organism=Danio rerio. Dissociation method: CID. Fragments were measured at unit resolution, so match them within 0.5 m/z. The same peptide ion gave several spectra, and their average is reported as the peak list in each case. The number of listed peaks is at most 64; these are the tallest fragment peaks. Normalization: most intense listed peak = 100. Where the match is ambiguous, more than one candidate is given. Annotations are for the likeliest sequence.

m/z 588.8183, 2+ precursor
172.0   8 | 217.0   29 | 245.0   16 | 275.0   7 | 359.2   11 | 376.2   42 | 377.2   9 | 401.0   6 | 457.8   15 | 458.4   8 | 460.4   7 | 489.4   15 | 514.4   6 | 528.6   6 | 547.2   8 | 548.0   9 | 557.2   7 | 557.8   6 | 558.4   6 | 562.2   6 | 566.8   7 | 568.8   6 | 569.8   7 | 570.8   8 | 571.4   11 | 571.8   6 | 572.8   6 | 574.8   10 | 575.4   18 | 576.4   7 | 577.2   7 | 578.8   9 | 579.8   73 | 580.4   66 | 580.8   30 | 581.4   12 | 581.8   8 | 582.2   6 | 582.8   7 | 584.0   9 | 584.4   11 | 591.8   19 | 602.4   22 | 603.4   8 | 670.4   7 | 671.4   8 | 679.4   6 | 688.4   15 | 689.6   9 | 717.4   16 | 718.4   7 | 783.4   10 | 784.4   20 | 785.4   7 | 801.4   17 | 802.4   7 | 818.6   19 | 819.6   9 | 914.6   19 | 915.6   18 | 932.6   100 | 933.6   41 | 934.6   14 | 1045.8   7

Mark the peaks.
376.2 y3 | 489.4 y4 | 602.4 y5 | 717.4 y6 | 818.6 y7 | 932.6 y8 | 359.2 b3 | 575.4 b5 | 688.4 b6 | 801.4 b7 | 584.4 y5-H2O | 557.2 b5-H2O | 670.4 b6-H2O | 671.4 b6-NH3 | 783.4 b7-H2O | 784.4 b7-NH3 | 547.2 a5 | 579.8 precursor-H2O++ | 377.2 y3 M+1 | 576.4 b5 M+1 | 603.4 y5 M+1 | 689.6 b6 M+1 | 718.4 y6 M+1 | 785.4 b7-NH3 M+1 | 802.4 b7 M+1 | 819.6 y7 M+1 | 933.6 y8 M+1

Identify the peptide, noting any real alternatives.
1. MINTDLLTQK, probability 0.99

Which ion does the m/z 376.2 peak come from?
The ion y3 gives the peak at m/z 376.2; it corresponds to the last 3 residues (TQK), charge 1+.